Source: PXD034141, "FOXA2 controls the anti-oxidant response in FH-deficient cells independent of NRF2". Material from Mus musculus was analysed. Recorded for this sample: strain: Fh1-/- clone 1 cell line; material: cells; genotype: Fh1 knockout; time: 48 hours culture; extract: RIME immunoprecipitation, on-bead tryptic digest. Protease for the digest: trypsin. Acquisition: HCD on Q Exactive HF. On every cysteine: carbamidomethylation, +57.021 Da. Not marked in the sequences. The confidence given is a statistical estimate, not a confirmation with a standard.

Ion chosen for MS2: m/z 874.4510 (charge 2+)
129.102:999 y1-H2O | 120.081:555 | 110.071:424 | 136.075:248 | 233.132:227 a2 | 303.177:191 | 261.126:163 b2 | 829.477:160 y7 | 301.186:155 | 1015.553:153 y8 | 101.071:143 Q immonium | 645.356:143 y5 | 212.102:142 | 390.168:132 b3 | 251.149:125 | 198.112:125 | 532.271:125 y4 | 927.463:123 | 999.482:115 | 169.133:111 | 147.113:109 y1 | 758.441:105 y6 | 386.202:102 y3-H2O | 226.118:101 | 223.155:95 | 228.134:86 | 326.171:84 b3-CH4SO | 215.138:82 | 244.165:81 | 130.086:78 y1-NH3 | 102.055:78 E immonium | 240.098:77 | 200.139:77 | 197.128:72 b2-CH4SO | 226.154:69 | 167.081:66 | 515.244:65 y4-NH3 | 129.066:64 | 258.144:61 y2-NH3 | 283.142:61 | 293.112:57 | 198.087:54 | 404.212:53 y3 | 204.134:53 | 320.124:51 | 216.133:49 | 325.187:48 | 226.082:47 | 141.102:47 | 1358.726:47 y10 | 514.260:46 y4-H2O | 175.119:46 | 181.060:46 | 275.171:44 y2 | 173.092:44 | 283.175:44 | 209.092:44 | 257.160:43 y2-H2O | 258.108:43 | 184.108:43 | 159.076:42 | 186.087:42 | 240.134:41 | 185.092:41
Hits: {"M[Oxidation]LETK[Glutaryl]WALLQEQK": "strong, 90%"}
Modifications: oxidation on M1 and glutarylation on K5; Formula: C78H126N18O25S; Error: +0.7 ppm; Matched intensity: 44%; Bonds covered: 10 of 12; Protein: Keratin, type II cytoskeletal 7 (Krt7, Q9DCV7); Position in protein: 112-124; Organism: Mus musculus; Precursor neutral mass: 1746.887 Da; Order taken from the database: M1-L2, T4-K5